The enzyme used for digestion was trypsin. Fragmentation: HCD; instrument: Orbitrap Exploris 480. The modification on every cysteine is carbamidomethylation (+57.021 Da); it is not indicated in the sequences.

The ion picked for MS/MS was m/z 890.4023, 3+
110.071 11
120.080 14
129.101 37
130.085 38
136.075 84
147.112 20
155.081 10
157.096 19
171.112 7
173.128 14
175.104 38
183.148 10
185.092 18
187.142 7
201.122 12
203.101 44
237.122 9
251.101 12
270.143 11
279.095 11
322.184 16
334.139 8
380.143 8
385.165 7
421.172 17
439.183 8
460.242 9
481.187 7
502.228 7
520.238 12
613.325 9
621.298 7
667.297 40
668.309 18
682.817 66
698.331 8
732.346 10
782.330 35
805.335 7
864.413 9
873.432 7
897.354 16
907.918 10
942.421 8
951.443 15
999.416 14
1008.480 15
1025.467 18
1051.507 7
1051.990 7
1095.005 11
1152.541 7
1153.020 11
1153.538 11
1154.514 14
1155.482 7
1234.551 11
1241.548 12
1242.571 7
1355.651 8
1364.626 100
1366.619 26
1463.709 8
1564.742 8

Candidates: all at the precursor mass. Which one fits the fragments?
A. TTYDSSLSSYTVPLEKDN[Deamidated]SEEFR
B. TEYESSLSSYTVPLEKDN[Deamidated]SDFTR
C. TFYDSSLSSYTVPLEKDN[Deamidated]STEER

The answer is A. Count the b and y ions that match: 20 for A, 0 for B and 0 for C.

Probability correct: 99%
Peak labels:
322.184,y2
667.297,y5
782.330,y6
897.354,y7
1025.467,y8
1154.514,y9
1364.626,y11
682.817,y11++
1463.709,y12
732.346,y12++
1564.742,y13
864.413,y14++
907.918,y15++
951.443,y16++
1051.507,y18++
1095.005,y19++
1152.541,y20++
203.101,b2
481.187,b4
942.421,b9
185.092,b2-H2O
173.128,int(SL-CO)
201.122,int(SL)
251.101,int(SY)
279.095,int(YD)
380.143,int(TYD)
439.183,int(SSYT)
698.331,int(PLEKDN[Deamidated])
120.080,imm. F
136.075,imm. Y